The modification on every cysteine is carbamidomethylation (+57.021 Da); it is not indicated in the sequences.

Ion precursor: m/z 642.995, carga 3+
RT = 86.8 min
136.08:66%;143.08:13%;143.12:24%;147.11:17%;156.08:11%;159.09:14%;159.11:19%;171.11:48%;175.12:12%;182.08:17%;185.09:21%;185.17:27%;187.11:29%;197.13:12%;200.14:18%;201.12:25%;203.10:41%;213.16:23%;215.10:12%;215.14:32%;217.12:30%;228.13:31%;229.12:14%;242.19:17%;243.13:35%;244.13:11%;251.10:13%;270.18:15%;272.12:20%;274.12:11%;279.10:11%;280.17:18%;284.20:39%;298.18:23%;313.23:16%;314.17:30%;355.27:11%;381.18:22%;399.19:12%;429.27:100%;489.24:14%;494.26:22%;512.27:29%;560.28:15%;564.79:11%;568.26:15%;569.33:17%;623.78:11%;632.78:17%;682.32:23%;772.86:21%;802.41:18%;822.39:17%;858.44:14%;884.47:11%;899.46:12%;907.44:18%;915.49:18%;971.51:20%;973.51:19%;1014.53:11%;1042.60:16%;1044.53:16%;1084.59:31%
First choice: IGLVETNADDRPLHDVY
Confidence in the match: favoured
Neutral mass: 1925.963 Da
Ions assigned: Y immonium at 136.08; a2 at 143.12; b2 at 171.11; y1 at 182.08; b3 at 284.20; y13^2 at 772.86; y14^2 at 822.39; y16^2 at 907.44

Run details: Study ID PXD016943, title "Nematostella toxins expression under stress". The sample was prepared from Nematostella vectensis. Conditions of this sample: material: whole polyps (3 females pooled); strain: North Carolina population; treatment: control (20 °C, normal conditions). Proteolysis: trypsin. The instrument in this experiment was Q Exactive; ions were fragmented by HCD.